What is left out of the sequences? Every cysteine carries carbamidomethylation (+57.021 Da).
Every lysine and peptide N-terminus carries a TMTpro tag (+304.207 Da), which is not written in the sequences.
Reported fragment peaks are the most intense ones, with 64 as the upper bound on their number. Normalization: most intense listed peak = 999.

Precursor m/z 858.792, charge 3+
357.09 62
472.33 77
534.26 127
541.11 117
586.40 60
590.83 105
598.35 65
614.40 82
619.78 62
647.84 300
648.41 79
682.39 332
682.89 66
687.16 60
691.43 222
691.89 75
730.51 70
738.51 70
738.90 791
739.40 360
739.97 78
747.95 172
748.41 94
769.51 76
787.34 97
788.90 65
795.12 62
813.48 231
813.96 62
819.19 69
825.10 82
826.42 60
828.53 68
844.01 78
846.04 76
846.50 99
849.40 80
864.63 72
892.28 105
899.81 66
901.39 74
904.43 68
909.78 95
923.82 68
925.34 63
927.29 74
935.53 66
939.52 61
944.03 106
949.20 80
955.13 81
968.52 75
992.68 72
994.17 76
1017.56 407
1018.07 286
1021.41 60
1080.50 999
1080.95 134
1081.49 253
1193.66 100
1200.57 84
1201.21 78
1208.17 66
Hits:
#1 DGHVILQLNSIPSSDFLCVR | 0.99
Mods: only the fixed ones | Formula: C107[13C]7H185N29[15N]2O34S | Monoisotopic mass: 2573.3596 Da | Explained intensity: 43% | Cleavages seen: 9 of 19 | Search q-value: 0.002 | Precursor neutral mass: 2573.354 Da
Assignments: 534.26 b7^2, 541.11 y9^2, 586.40 a3, 590.83 b8^2, 614.40 b3, 647.84 b9^2, 682.39 b10-18^2, 691.43 b10^2, 738.90 b11-18^2, 747.95 b11^2, 826.42 b5, 939.52 b6, 1080.50 y9, 1193.66 y10, 1200.57 b19^2

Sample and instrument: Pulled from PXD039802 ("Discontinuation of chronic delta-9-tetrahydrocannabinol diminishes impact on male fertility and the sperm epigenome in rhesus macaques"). Species of origin: Macaca mulatta. Conditions of this sample: run type: fraction series; material: seminal fluid; mixed conditions: pre-THC, moderate THC, heavy THC and post-discontinuation samples plus pooled reference. Cleavage enzyme: trypsin. The spectra were recorded on Orbitrap Fusion. MS2 resolution: low (0.5 m/z tolerance).